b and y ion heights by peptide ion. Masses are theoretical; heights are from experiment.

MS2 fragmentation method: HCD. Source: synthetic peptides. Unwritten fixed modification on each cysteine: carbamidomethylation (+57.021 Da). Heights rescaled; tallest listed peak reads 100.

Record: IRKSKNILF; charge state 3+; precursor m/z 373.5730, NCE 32
m/z: 166.086, int: 100, id: y(1)
m/z: 243.163, int: 1, id: b(4)^2
m/z: 270.192, int: 4, id: b(2)
m/z: 279.170, int: 5, id: y(2)
m/z: 307.211, int: 9, id: b(5)^2
m/z: 364.232, int: 38, id: b(6)^2
m/z: 420.774, int: 95, id: b(7)^2
m/z: 477.316, int: 19, id: b(8)^2
m/z: 485.319, int: 4, id: b(4)
m/z: 613.414, int: 18, id: b(5)
m/z: 727.457, int: 22, id: b(6)
m/z: 840.541, int: 15, id: b(7)

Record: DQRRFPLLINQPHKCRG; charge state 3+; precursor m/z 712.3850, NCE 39
m/z: 232.140, int: 9, id: y(2)
m/z: 244.093, int: 8, id: b(2)
m/z: 278.651, int: 21, id: b(4)^2
m/z: 329.166, int: 24, id: y(5)^2
m/z: 377.693, int: 22, id: y(6)^2
m/z: 392.171, int: 12, id: y(3)
m/z: 457.254, int: 12, id: b(7)^2
m/z: 513.796, int: 18, id: b(8)^2
m/z: 520.266, int: 37, id: y(4)
m/z: 570.338, int: 18, id: b(9)^2
m/z: 627.359, int: 21, id: b(10)^2
m/z: 657.325, int: 31, id: y(5)
m/z: 668.369, int: 31, id: y(11)^2
m/z: 754.378, int: 100, id: y(6)
m/z: 868.480, int: 20, id: y(14)^2
m/z: 882.436, int: 14, id: y(7)
m/z: 996.479, int: 30, id: y(8)
m/z: 1010.560, int: 13, id: y(16)^2
m/z: 1109.563, int: 11, id: y(9)

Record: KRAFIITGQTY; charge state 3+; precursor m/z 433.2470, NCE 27
m/z: 182.081, int: 100, id: y(1)
m/z: 252.158, int: 2, id: b(4)^2
m/z: 283.129, int: 32, id: y(2)
m/z: 285.203, int: 1, id: b(2)
m/z: 308.700, int: 11, id: b(5)^2
m/z: 356.240, int: 1, id: b(3)
m/z: 365.242, int: 7, id: b(6)^2
m/z: 415.766, int: 12, id: b(7)^2
m/z: 444.277, int: 19, id: b(8)^2
m/z: 503.309, int: 9, id: b(4)
m/z: 508.306, int: 36, id: b(9)^2
m/z: 558.830, int: 12, id: b(10)^2
m/z: 616.393, int: 26, id: b(5)
m/z: 729.477, int: 30, id: b(6)
m/z: 830.525, int: 11, id: b(7)
m/z: 887.546, int: 12, id: b(8)
m/z: 1015.605, int: 6, id: b(9)

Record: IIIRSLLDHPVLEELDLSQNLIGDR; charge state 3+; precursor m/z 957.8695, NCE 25
m/z: 175.119, int: 18, id: y(1)
m/z: 227.175, int: 3, id: b(2)
m/z: 290.146, int: 8, id: y(2)
m/z: 347.167, int: 66, id: y(3)
m/z: 460.251, int: 26, id: y(4)
m/z: 531.327, int: 42, id: b(9)^2
m/z: 573.336, int: 10, id: y(5)
m/z: 579.853, int: 11, id: b(10)^2
m/z: 629.388, int: 85, id: b(11)^2
m/z: 685.930, int: 61, id: b(12)^2
m/z: 687.378, int: 20, id: y(6)
m/z: 696.477, int: 4, id: b(6)
m/z: 750.451, int: 58, id: b(13)^2
m/z: 809.561, int: 5, id: b(7)
m/z: 814.972, int: 100, id: b(14)^2
m/z: 871.514, int: 70, id: b(15)^2
m/z: 902.469, int: 78, id: y(8)
m/z: 905.981, int: 51, id: y(16)^2
m/z: 924.588, int: 33, id: b(8)
m/z: 929.028, int: 97, id: b(16)^2
m/z: 974.510, int: 16, id: y(17)^2
m/z: 985.570, int: 53, id: b(17)^2
m/z: 1015.553, int: 32, id: y(9)
m/z: 1029.086, int: 27, id: b(18)^2
m/z: 1061.647, int: 56, id: b(9)
m/z: 1093.115, int: 13, id: b(19)^2
m/z: 1130.580, int: 49, id: y(10)
m/z: 1150.136, int: 7, id: b(20)^2
m/z: 1188.624, int: 3, id: y(21)^2
m/z: 1206.678, int: 20, id: b(21)^2
m/z: 1243.664, int: 31, id: y(11)
m/z: 1263.220, int: 33, id: b(22)^2
m/z: 1291.731, int: 4, id: b(23)^2
m/z: 1349.245, int: 10, id: b(24)^2
m/z: 1372.707, int: 23, id: y(12)
m/z: 1501.749, int: 23, id: y(13)
m/z: 1614.833, int: 20, id: y(14)
m/z: 1713.902, int: 3, id: y(15)
m/z: 1810.954, int: 3, id: y(16)

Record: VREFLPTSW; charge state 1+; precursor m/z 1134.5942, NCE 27
m/z: 385.219, int: 13, id: b(3)
m/z: 490.230, int: 100, id: y(4)
m/z: 532.288, int: 13, id: b(4)
m/z: 603.314, int: 11, id: y(5)
m/z: 645.372, int: 37, id: b(5)
m/z: 930.504, int: 27, id: b(8)

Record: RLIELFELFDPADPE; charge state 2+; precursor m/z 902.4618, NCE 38
m/z: 148.060, int: 4, id: y(1)
m/z: 245.113, int: 100, id: y(2)
m/z: 270.192, int: 1, id: b(2)
m/z: 360.140, int: 9, id: y(3)
m/z: 383.277, int: 2, id: b(3)
m/z: 512.319, int: 10, id: b(4)
m/z: 528.230, int: 3, id: y(5)
m/z: 625.403, int: 5, id: b(5)
m/z: 772.472, int: 5, id: b(6)
m/z: 901.514, int: 19, id: b(7)
m/z: 1014.598, int: 5, id: b(8)
m/z: 1161.667, int: 4, id: b(9)
m/z: 1276.694, int: 40, id: b(10)
m/z: 1444.783, int: 1, id: b(12)
m/z: 1559.810, int: 7, id: b(13)

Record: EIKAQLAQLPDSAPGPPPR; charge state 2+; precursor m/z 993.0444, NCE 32
m/z: 175.119, int: 16, id: y(1)
m/z: 442.266, int: 6, id: b(4)
m/z: 570.325, int: 12, id: b(5)
m/z: 620.352, int: 25, id: y(6)
m/z: 683.409, int: 5, id: b(6)
m/z: 754.446, int: 6, id: b(7)
m/z: 778.421, int: 31, id: y(8)
m/z: 871.981, int: 15, id: y(17)^2
m/z: 990.500, int: 100, id: y(10)
m/z: 995.588, int: 18, id: b(9)
m/z: 1103.584, int: 29, id: y(11)
m/z: 1231.643, int: 24, id: y(12)
m/z: 1302.680, int: 41, id: y(13)
m/z: 1415.764, int: 18, id: y(14)
m/z: 1543.823, int: 4, id: y(15)

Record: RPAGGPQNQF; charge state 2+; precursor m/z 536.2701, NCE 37
m/z: 166.086, int: 16, id: y(1)
m/z: 220.124, int: 3, id: b(5)^2
m/z: 254.161, int: 8, id: b(2)
m/z: 268.651, int: 9, id: b(6)^2
m/z: 294.145, int: 3, id: y(2)
m/z: 325.198, int: 11, id: b(3)
m/z: 332.680, int: 13, id: b(7)^2
m/z: 382.220, int: 11, id: b(4)
m/z: 389.701, int: 11, id: b(8)^2
m/z: 408.188, int: 1, id: y(3)
m/z: 439.241, int: 100, id: b(5)
m/z: 453.731, int: 5, id: b(9)^2
m/z: 536.294, int: 8, id: b(6)
m/z: 633.299, int: 1, id: y(5)
m/z: 664.353, int: 70, id: b(7)
m/z: 778.395, int: 33, id: b(8)
m/z: 906.454, int: 6, id: b(9)

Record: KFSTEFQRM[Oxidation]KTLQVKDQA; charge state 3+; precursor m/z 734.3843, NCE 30
m/z: 218.114, int: 30, id: y(2)
m/z: 276.171, int: 34, id: b(2)
m/z: 333.140, int: 27, id: y(3)
m/z: 363.203, int: 8, id: b(3)
m/z: 461.235, int: 52, id: y(4)
m/z: 560.304, int: 18, id: y(5)
m/z: 593.293, int: 11, id: b(5)
m/z: 650.329, int: 23, id: b(10)^2
m/z: 667.366, int: 7, id: y(11)^2
m/z: 688.362, int: 11, id: y(6)
m/z: 757.395, int: 18, id: b(12)^2
m/z: 801.446, int: 15, id: y(7)
m/z: 804.930, int: 12, id: y(13)^2
m/z: 821.424, int: 27, id: b(13)^2
m/z: 869.451, int: 12, id: y(14)^2
m/z: 870.959, int: 51, id: b(14)^2
m/z: 902.494, int: 11, id: y(8)
m/z: 919.975, int: 32, id: y(15)^2
m/z: 935.006, int: 31, id: b(15)^2
m/z: 963.491, int: 100, id: y(16)^2
m/z: 992.520, int: 44, id: b(16)^2
m/z: 1024.521, int: 7, id: b(8)
m/z: 1037.025, int: 69, id: y(17)^2

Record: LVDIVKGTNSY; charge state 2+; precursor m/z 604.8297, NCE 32
m/z: 182.081, int: 33, id: y(1)
m/z: 213.160, int: 61, id: b(2)
m/z: 269.113, int: 19, id: y(2)
m/z: 328.187, int: 96, id: b(3)
m/z: 383.156, int: 3, id: y(3)
m/z: 441.271, int: 15, id: b(4)
m/z: 484.204, int: 1, id: y(4)
m/z: 540.339, int: 6, id: b(5)
m/z: 541.225, int: 4, id: y(5)
m/z: 669.320, int: 70, id: y(6)
m/z: 725.456, int: 2, id: b(7)
m/z: 768.389, int: 55, id: y(7)
m/z: 826.503, int: 3, id: b(8)
m/z: 881.473, int: 20, id: y(8)
m/z: 940.546, int: 5, id: b(9)
m/z: 996.500, int: 100, id: y(9)
m/z: 1095.568, int: 11, id: y(10)